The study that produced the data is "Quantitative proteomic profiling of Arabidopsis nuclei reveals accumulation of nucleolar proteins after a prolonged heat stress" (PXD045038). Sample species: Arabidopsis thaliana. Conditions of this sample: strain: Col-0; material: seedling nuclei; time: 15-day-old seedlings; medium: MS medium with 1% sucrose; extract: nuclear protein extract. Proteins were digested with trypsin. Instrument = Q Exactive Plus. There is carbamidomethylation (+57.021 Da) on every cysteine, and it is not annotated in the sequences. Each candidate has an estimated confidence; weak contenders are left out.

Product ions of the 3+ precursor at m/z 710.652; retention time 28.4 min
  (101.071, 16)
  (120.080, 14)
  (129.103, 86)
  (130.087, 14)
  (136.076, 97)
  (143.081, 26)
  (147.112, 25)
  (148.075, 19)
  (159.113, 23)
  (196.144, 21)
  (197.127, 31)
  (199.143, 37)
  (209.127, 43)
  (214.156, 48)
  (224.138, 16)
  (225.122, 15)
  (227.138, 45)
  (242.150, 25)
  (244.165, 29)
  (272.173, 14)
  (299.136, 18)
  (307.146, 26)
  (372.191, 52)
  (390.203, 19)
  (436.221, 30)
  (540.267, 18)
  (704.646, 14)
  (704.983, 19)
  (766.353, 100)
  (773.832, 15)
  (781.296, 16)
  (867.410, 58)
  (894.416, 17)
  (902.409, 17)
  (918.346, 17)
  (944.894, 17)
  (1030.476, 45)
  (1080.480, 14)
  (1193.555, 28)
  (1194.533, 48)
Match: QLGPGMIQQMQHACNECK
Confidence: high
PTMs: only the fixed ones
Molecular formula: C85H140N28O28S4
Monoisotopic mass: 2128.9275 Da
Intensity explained: 32%
Bonds covered: 6 of 17
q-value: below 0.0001
Observed mass: 2128.934 Da
Residues the ladder does not order: Q1-L2, G3-M6, I7-Q11, A13-E16
Labelled peaks:
y1 147.112
y2 307.146
y6 781.296
y7 918.346
y12++ 773.832
y16++ 944.894
b2 242.150
y1-H2O 129.103
y1-NH3 130.087
b2-H2O 224.138
b2-NH3 225.122
b5-NH3 436.221
a1 101.071
a2 214.156
p-H2O+++ 704.646
p-NH3+++ 704.983